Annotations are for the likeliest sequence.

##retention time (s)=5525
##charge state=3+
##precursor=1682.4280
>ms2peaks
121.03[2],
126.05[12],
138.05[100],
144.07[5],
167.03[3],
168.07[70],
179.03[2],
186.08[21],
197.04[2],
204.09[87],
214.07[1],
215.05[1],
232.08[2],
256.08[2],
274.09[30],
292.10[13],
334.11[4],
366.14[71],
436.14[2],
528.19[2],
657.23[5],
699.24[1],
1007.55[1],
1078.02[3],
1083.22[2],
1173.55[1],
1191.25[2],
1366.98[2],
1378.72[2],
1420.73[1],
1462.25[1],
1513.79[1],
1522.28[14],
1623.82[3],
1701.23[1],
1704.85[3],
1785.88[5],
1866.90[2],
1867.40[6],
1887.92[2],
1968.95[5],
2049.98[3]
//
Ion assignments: no ion series assigned
Best hit: no peptide assigned

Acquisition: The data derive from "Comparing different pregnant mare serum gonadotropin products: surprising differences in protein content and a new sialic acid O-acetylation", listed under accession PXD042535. The biological material was derived from Equus caballus. The study compares the protein composition and the site-specific N-glycosylation of four commercial pregnant mare serum gonadotropin (equine chorionic gonadotropin) products by proteomics. Each product is one run, analysed for protein identification and glycopeptides. The digestion used trypsin. For these measurements the instrument was Q Exactive.